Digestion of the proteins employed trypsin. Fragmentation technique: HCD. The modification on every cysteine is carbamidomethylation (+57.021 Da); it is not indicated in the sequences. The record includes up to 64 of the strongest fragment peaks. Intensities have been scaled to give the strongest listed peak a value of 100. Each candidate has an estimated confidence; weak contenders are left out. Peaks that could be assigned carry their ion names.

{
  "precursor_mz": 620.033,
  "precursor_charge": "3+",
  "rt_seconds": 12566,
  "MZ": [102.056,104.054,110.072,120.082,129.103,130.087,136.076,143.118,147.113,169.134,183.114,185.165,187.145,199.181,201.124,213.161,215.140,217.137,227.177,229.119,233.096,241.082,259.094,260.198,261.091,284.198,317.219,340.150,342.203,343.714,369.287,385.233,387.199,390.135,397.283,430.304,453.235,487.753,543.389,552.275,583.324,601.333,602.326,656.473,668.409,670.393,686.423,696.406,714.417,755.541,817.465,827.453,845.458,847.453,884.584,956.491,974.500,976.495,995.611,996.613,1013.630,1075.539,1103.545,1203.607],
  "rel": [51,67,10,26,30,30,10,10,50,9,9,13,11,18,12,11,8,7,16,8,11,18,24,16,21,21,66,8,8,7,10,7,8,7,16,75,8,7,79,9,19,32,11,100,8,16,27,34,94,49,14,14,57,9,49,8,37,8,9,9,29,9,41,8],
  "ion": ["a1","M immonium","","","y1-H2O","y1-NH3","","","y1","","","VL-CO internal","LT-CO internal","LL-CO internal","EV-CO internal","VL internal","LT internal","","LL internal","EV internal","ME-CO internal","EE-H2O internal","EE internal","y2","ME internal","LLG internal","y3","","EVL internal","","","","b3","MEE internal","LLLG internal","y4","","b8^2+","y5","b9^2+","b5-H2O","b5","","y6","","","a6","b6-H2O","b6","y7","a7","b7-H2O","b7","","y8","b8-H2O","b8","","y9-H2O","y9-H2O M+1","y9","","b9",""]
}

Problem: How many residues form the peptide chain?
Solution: Residue count: 16.

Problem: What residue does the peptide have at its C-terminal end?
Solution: Lysine [K].

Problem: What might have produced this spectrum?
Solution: ETRLTLMEEVLLLGLK (confidence 99%)

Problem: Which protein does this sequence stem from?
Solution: Golgi phosphoprotein 3 (GOLPH3, Q9H4A6), residues 57 to 72.